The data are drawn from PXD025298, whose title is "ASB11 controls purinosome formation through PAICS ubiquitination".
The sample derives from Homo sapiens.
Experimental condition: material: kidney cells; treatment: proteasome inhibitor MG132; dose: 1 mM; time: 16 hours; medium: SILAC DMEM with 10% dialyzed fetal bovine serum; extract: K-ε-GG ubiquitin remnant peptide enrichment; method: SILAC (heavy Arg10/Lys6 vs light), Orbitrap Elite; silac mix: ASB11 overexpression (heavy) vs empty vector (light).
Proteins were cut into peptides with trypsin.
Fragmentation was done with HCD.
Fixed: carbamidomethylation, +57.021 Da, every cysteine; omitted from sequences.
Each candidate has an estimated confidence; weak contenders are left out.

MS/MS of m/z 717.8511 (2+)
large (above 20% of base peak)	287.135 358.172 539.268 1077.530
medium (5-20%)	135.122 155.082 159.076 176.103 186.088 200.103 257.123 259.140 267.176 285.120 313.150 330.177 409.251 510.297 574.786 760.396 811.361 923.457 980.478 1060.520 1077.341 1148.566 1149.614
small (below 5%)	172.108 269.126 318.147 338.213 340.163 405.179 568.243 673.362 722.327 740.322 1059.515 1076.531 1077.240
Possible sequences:
* TGQAPGYSYTAANK[Label:13C(6)] [confident, 99%]
Monoisotopic mass: 1433.6882 Da
Bond coverage: 11 of 13
Protein: Cytochrome c (CYCS, P99999)
Protein positions: 41-54
Species: Homo sapiens
Order not fixed by the main ion series: T1-G2, N13-K14
Marked peaks: y1-18 at 135.122, int(PG) at 155.082, b2 at 159.076, int(QA-28) at 172.108, int(GQ) at 186.088, int(QA) at 200.103, int(GQA) at 257.123, a3 at 259.140, y2 at 267.176, b3-18 at 269.126, b3 at 287.135, int(PGY) at 318.147, a4 at 330.177, y3 at 338.213, b4-18 at 340.163, b4 at 358.172, int(PGYS) at 405.179, y4 at 409.251, y5 at 510.297, y10^2 at 539.268, int(PGYSY) at 568.243, y11^2 at 574.786, y6 at 673.362, y7 at 760.396, y8 at 923.457, y9 at 980.478, y10-18 at 1059.515, y10 at 1077.530, y11 at 1148.566